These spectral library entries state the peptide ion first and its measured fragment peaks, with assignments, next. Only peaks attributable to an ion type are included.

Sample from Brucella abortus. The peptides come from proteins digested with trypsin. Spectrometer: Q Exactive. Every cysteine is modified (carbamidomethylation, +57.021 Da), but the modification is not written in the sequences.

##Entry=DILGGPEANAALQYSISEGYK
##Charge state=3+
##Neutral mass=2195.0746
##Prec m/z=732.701
Masse 1443.728, Int. 54 (y13)
Masse 1330.678, Int. 47 (y12 13C)
Masse 1329.674, Int. 47 (y12)
Masse 1258.634, Int. 76 (y11)
Masse 1187.597, Int. 244 (y10)
Masse 1074.520, Int. 266 (y9)
Masse 1057.487, Int. 157 (y9-NH3)
Masse 1009.496, Int. 177 (b11)
Masse 946.453, Int. 674 (y8)
Masse 938.457, Int. 142 (b10)
Masse 867.417, Int. 74 (b9)
Masse 783.391, Int. 498 (y7)
Masse 753.385, Int. 55 (b8)
Masse 696.365, Int. 272 (y6)
Masse 583.279, Int. 425 (y5)
Masse 528.755, Int. 67 (y9-H2O 2+)
Masse 496.243, Int. 127 (y4)
Masse 483.218, Int. 50 (internal PEANA)
Masse 412.182, Int. 48 (internal PEAN)
Masse 367.199, Int. 227 (y3)
Masse 310.177, Int. 48 (y2)
Masse 298.140, Int. 58 (internal PEA)
Masse 274.104, Int. 48 (internal SEG)
Masse 251.103, Int. 170 (internal YS)
Masse 242.150, Int. 64 (internal LQ)
Masse 229.119, Int. 535 (b2)
Masse 227.103, Int. 67 (internal PE)
Masse 201.124, Int. 1000 (a2)
Masse 147.113, Int. 78 (y1)
Masse 136.077, Int. 321 (imm(Y))
Masse 129.103, Int. 160 (y1-H2O)
$$$$
ID confidence: firm, 99%

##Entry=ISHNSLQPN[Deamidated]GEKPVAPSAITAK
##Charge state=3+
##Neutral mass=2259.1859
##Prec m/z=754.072
Masse 1480.805, Int. 157 (y15)
Masse 1268.734, Int. 45 (y13)
Masse 1178.545, Int. 106 (b11)
Masse 1082.674, Int. 35 (y11)
Masse 1049.520, Int. 54 (b10)
Masse 992.479, Int. 37 (b9)
Masse 962.021, Int. 102 (y19 2+)
Masse 954.564, Int. 1000 (y10)
Masse 936.555, Int. 38 (y10-H2O)
Masse 904.994, Int. 125 (y18 2+)
Masse 796.423, Int. 129 (y16-NH3 2+)
Masse 787.414, Int. 44 (b15 2+)
Masse 780.401, Int. 531 (b7)
Masse 763.384, Int. 48 (b7-NH3)
Masse 762.391, Int. 50 (b7-H2O)
Masse 758.442, Int. 329 (y8)
Masse 748.070, Int. 44 (parent-H2O 3+)
Masse 740.903, Int. 487 (y15 2+)
Masse 731.900, Int. 85 (y15-H2O 2+)
Masse 716.382, Int. 89 (y21 3+)
Masse 692.374, Int. 36 (y14 2+)
Masse 687.401, Int. 466 (y7)
Masse 652.344, Int. 238 (b6)
Masse 634.867, Int. 98 (y13 2+)
Masse 634.333, Int. 111 (b6-H2O)
Masse 539.262, Int. 156 (b5)
Masse 527.247, Int. 465 (internal PN[Deamidated]GEK)
Masse 523.290, Int. 95 (internal PVAPSA)
Masse 521.244, Int. 51 (b5-H2O)
Masse 477.786, Int. 130 (y10 2+)
Masse 452.225, Int. 161 (b4)
Masse 399.152, Int. 137 (internal PN[Deamidated]GE)
Masse 339.142, Int. 54 (internal SHN)
Masse 338.183, Int. 193 (b3)
Masse 320.173, Int. 97 (b3-H2O)
Masse 319.199, Int. 181 (y3)
Masse 315.167, Int. 40 (internal NSL)
Masse 268.167, Int. 44 (internal PVA)
Masse 252.110, Int. 114 (internal HN)
Masse 225.100, Int. 107 (internal SH)
Masse 218.151, Int. 152 (y2)
Masse 197.130, Int. 109 (internal PV)
Masse 173.129, Int. 44 (a2)
Masse 169.135, Int. 112 (internal PV-CO)
Masse 147.114, Int. 140 (y1)
Masse 130.087, Int. 48 (y1-NH3)
Masse 129.103, Int. 618 (y1-H2O)
$$$$
ID confidence: firm, 98%

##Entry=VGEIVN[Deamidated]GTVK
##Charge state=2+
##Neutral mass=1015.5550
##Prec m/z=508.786
Masse 917.496, Int. 696 (y9)
Masse 899.491, Int. 110 (y9-H2O)
Masse 860.471, Int. 173 (y8)
Masse 842.461, Int. 57 (y8-H2O)
Masse 731.430, Int. 352 (y7)
Masse 713.422, Int. 22 (y7-H2O)
Masse 618.348, Int. 875 (y6)
Masse 600.340, Int. 120 (y6-H2O)
Masse 519.279, Int. 1000 (y5)
Masse 502.254, Int. 26 (y5-NH3)
Masse 501.263, Int. 94 (y5-H2O)
Masse 404.251, Int. 283 (y4)
Masse 399.223, Int. 62 (b4)
Masse 386.241, Int. 77 (y4-H2O)
Masse 373.175, Int. 32 (internal VN[Deamidated]GT)
Masse 371.229, Int. 73 (a4)
Masse 366.218, Int. 21 (y7 2+)
Masse 347.229, Int. 66 (y3)
Masse 300.156, Int. 155 (internal GEI)
Masse 286.140, Int. 503 (b3)
Masse 274.105, Int. 58 (internal N[Deamidated]GT)
Masse 258.145, Int. 84 (a3)
Masse 256.093, Int. 181 (internal N[Deamidated]GT-H2O)
Masse 246.182, Int. 111 (y2)
Masse 243.135, Int. 70 (internal EI)
Masse 215.139, Int. 117 (internal EI-CO)
Masse 187.072, Int. 144 (internal GE)
Masse 157.098, Int. 525 (b2)
Masse 147.113, Int. 119 (y1)
Masse 130.086, Int. 54 (y1-NH3)
Masse 129.103, Int. 212 (a2)
$$$$
ID confidence: firm, 99%